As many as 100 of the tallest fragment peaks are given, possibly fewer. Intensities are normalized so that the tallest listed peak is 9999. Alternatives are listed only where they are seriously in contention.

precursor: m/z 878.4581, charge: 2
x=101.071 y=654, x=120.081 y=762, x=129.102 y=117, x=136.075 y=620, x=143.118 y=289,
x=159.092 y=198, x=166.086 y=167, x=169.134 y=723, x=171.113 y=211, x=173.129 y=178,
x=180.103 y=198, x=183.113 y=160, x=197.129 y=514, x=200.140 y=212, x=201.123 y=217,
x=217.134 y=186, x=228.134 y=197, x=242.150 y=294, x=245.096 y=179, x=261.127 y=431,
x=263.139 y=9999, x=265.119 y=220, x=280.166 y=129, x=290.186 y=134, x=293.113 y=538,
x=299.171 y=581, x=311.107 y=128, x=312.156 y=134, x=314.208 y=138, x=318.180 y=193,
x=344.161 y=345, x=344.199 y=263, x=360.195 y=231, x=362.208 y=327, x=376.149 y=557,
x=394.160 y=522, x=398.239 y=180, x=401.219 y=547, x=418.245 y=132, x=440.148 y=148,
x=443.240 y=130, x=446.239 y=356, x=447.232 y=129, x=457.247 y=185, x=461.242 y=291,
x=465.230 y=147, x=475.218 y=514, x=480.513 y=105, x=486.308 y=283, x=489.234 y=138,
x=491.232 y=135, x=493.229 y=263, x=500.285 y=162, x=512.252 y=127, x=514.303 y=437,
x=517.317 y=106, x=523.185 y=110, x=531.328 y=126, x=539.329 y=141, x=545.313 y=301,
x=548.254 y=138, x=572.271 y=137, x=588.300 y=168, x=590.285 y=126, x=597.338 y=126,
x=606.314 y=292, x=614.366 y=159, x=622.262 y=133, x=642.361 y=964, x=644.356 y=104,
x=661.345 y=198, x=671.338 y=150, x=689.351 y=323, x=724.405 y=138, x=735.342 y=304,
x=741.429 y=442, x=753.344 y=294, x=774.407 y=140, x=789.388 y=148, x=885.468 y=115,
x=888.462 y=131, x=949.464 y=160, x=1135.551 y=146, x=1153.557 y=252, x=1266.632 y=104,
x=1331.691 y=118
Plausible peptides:
- YETVIM(+15.99)PVFGIQVPF (almost certain)
Mods: oxidation on M6
Molecular formula: C85H126N16O22S
Precursor mass error: +3.6 ppm
Share of listed intensity explained: 81%
Bonds covered: 11 of 14
Taxon: Drosophila melanogaster
Measured neutral mass: 1754.902 Da
Specificity: one end was not made by the enzyme
Residues whose order the peaks leave open: Y1-E2, P7-V8, F9-G10
Labelled peaks:
  166.09 y1
  263.14 y2
  362.21 y3
  293.11 b2
  394.16 b3
  493.23 b4
  606.31 b5
  753.34 b6
  949.46 b8
  1153.56 b10
  1266.63 b11
  376.15 b3-H2O
  475.22 b4-H2O
  588.30 b5-H2O
  689.35 b6-CH4SO
  735.34 b6-H2O
  885.47 b8-CH4SO
  1135.55 b10-H2O
  265.12 a2
  465.23 a4
  143.12 GI-CO internal
  169.13 PV-CO internal
  171.11 GI internal
  173.13 TV-CO internal
  183.11 TV-H2O internal
  197.13 PV internal
  200.14 QV-CO internal
  201.12 TV internal
  228.13 QV internal
  242.15 IQ internal
  245.10 M(+15.99)P internal
  261.13 IM(+15.99) internal
  299.17 GIQ internal
  314.21 TVI internal
  318.18 FGI internal
  344.16 M(+15.99)PV internal
  360.20 VIM(+15.99) internal
  398.24 GIQV internal
  401.22 PVFG internal
  446.24 FGIQ internal
  457.25 VIM(+15.99)P internal
  461.24 TVIM(+15.99) internal
  491.23 M(+15.99)PVF internal
  514.30 PVFGI internal
  642.36 PVFGIQ internal
  101.07 Imm-Q
  120.08 Imm-F
  136.08 Imm-Y

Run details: Species of origin: Drosophila melanogaster. The sample was digested using trypsin. The instrument was Q Exactive, and the fragmentation method was HCD.